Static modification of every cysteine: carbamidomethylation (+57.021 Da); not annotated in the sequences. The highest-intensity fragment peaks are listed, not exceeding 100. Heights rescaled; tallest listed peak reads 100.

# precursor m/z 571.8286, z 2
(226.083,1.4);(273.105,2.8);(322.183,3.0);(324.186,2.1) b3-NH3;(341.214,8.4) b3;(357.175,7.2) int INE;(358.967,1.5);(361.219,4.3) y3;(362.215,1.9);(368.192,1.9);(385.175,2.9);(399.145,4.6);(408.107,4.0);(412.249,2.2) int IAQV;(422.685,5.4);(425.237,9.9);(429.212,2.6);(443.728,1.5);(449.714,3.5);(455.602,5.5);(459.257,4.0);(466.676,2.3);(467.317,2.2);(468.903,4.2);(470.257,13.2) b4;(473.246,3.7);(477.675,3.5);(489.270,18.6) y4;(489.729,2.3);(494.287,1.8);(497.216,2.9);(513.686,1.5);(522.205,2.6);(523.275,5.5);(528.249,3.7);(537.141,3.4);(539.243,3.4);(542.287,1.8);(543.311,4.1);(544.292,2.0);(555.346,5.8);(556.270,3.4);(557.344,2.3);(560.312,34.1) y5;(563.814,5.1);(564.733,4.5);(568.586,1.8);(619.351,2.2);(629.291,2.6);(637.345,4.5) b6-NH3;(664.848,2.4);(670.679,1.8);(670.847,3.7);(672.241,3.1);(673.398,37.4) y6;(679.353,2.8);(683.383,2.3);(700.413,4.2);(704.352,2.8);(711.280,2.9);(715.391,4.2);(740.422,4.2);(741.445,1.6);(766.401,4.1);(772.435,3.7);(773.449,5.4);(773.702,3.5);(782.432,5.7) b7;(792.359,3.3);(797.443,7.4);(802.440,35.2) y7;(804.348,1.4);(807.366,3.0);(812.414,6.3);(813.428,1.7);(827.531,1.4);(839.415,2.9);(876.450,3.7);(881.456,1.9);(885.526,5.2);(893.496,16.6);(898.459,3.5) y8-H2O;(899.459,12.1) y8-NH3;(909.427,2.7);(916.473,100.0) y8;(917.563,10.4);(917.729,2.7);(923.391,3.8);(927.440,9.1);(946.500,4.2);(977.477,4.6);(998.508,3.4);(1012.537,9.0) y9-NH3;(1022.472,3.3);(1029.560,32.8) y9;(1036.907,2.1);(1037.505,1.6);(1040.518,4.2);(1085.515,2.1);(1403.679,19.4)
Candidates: {"IINEIAQVSR": "secure, 99%"}
Molecular formula: C49H87N15O16; Monoisotopic mass: 1141.6455 Da; Error: -2.5 ppm; Share of listed intensity explained: 51%; Bonds covered: 7 of 9; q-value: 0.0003; Order not fixed by the main ion series: V8-R10

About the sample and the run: Protease: trypsin. Instrument for these spectra: timsTOF Pro.